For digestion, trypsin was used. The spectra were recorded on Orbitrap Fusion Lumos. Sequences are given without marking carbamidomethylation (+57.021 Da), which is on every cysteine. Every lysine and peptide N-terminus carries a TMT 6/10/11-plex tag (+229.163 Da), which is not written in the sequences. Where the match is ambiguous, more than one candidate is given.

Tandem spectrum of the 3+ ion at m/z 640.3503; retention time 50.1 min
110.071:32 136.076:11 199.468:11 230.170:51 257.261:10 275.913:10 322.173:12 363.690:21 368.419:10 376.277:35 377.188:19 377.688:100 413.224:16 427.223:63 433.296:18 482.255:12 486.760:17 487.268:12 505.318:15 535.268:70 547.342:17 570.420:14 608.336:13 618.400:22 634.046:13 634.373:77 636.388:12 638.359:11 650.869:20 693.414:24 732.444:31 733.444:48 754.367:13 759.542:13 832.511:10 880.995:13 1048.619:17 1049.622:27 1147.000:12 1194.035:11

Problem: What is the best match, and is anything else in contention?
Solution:
1. DHSGQVFSVVSNGK (0.99)

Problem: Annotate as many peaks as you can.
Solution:
mz,ion
110.071,H immonium
230.170,whole tag
376.277,y1
377.688,b5 2+
427.223,b6 2+
433.296,y2
482.255,b2
535.268,b8-H2O 2+
547.342,y3
634.373,y4
733.444,y5
754.367,b5
832.511,y6

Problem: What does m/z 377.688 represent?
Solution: The identity of the m/z 377.688 peak is b5 2+: the first 5 residues (DHSGQ), charge 2+.

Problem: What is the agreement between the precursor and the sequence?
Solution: The computed m/z is 640.3511; the error is therefore -1.2 ppm.